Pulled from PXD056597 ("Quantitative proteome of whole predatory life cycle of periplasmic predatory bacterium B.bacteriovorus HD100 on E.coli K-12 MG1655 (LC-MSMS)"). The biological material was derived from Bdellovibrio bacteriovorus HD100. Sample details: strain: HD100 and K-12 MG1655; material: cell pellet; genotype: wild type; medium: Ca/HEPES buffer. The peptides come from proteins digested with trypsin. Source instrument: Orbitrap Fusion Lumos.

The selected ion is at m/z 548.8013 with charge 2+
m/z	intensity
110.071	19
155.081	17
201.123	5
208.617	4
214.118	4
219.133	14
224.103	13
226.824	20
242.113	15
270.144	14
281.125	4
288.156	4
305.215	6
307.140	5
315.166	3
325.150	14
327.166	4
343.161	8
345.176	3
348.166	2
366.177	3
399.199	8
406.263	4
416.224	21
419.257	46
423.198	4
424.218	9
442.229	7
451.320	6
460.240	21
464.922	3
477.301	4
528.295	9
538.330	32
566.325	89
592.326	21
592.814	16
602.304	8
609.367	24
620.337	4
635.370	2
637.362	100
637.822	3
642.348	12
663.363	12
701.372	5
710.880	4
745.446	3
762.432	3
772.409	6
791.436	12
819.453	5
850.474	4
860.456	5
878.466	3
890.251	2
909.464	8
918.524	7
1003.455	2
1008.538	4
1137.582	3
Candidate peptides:
- (tmtpro)-NFAPGSTV: highly likely
Chemical formula: C43[13C]7H78N10[15N]2O15
Precursor mass error: -0.4 ppm
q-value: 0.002
From protein: Replicative DNA helicase (dnaB, Q6MRN7)
Location: 464-471
Species: Bdellovibrio bacteriovorus
Assigned peaks: 155.08 PG internal | 201.12 y2-H2O | 219.13 y2 | 224.10 PGS-H2O internal | 242.11 PGS internal | 288.16 y3-H2O | 305.22 whole tag | 343.16 PGST internal | 345.18 y4-H2O | 419.26 b1 | 442.23 y5-H2O | 460.24 y5 | 538.33 a2 | 566.33 b2 | 609.37 a3 | 620.34 b3-NH3 | 637.36 b3 | 791.44 b5 | 850.47 a6 | 860.46 b6-H2O | 878.47 b6
Probably co-isolated: (tmtpro)-TADAVGVHEVHAVWPGSR (4+, m/z 548.79): 416.22 y4 | 477.30 b2 | 592.33 b3 | 602.30 y5 | 663.36 b4 | 701.37 y6 | 762.43 b5 | 772.41 y7 | 819.45 b6 | 909.46 y8 | 918.52 b7 | 1008.54 y9 | 1137.58 y10